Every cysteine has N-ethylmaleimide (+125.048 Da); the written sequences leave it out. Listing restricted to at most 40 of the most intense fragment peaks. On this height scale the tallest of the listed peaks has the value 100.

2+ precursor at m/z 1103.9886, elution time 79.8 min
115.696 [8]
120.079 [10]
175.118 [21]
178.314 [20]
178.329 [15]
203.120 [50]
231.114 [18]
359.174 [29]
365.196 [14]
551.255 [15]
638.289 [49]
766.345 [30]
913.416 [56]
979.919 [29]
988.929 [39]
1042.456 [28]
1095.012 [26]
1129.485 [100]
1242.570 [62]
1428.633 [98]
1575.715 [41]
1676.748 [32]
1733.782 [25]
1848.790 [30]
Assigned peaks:
m/z 175.118: y1 +R
m/z 551.255: y4 +NFD
m/z 638.289: y5 +S
m/z 766.345: y6 +Q
m/z 913.416: y7 +F
m/z 1042.456: y8 +E
m/z 1129.485: y9 +S
m/z 1242.570: y10 +L
m/z 1428.633: y12 +GE
m/z 1676.748: y14 +TF
m/z 1733.782: y15 +G
m/z 1848.790: y16 +D
m/z 988.929: y17^2 +Q
m/z 231.114: b2 +MV
m/z 359.174: b3 +Q
m/z 979.919: y17-H2O^2
m/z 203.120: a2
m/z 120.079: imm F
Likeliest peptide: MVQDGTFGELSEFQSNFDR [secure]
Modified residues: none
Elemental formula: C95H139N25O34S
Monoisotopic mass: 2205.9637 Da
Precursor error: -0.5 ppm
Share of listed intensity explained: 85%
Order taken from the database: M1-V2, T6-F7, G8-E9, N16-D18

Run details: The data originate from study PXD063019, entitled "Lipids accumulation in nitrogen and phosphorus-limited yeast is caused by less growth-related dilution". Species listed for the study: Yarrowia lipolytica and Rhodotorula toruloides. The sample: strain: IFO0880; material: cells; method: label-free data-dependent acquisition, Orbitrap Fusion Lumos. Protease for the digest: trypsin. Dissociation method: HCD.